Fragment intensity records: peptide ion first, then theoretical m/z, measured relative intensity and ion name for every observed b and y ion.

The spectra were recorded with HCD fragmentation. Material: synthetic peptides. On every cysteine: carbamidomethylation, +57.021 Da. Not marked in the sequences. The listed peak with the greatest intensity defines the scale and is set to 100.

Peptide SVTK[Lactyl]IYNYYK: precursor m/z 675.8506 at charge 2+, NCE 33
147.113 19 y1
187.108 50 b2
288.155 9 b3
310.176 36 y2
473.239 25 y3
488.271 6 b4
521.266 1 b8^2
532.277 7 y7^2
582.800 8 y8^2
587.282 31 y4
601.356 2 b5
632.335 1 y9^2
750.346 85 y5
764.419 2 b6
863.430 100 y6
1041.525 1 b8
1063.546 31 y7
1164.594 56 y8

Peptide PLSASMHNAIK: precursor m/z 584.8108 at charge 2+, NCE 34
147.113 100 y1
211.144 53 b2
260.197 31 y2
298.176 19 b3
331.234 14 y3
445.277 15 y4
455.216 13 b9^2
800.408 14 y7
958.477 96 y9
1071.562 31 y10

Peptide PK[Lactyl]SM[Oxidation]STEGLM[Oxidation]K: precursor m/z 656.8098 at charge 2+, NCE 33
147.113 68 y1
294.148 49 y2
298.176 100 b2
385.208 22 b3
464.254 21 y4
619.276 8 b5
694.344 15 y6
781.376 11 y7
906.387 20 b8
1015.443 53 y9
1019.471 7 b9
1215.560 11 y10

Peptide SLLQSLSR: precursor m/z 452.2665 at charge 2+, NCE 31
175.119 22 y1
201.123 75 b2
262.151 14 y2
295.666 2 y5^2
314.207 10 b3
352.208 9 y6^2
375.235 10 y3
442.266 3 b4
462.267 82 y4
529.298 2 b5
590.326 85 y5
642.382 1 b6
703.410 100 y6
816.494 1 y7

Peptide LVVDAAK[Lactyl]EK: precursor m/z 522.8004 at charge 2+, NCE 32
147.113 7 y1
213.160 72 b2
274.158 1 y4^2
276.155 7 y2
309.676 1 y5^2
312.228 2 b3
367.190 1 y6^2
416.724 1 y7^2
427.255 1 b4
476.271 12 y3
547.309 12 y4
569.329 1 b6
618.346 27 y5
733.373 50 y6
832.441 100 y7
931.509 9 y8

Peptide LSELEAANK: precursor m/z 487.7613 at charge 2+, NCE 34
147.113 7 y1
201.123 32 b2
261.156 2 y2
330.166 4 b3
403.230 1 y4
443.250 3 b4
532.273 1 y5
572.293 1 b5
861.431 100 y8

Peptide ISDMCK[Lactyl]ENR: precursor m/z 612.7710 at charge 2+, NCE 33
175.119 38 y1
201.123 49 b2
289.162 56 y2
309.664 1 y4^2
316.150 77 b3
418.204 57 y3
447.191 4 b4
618.321 100 y4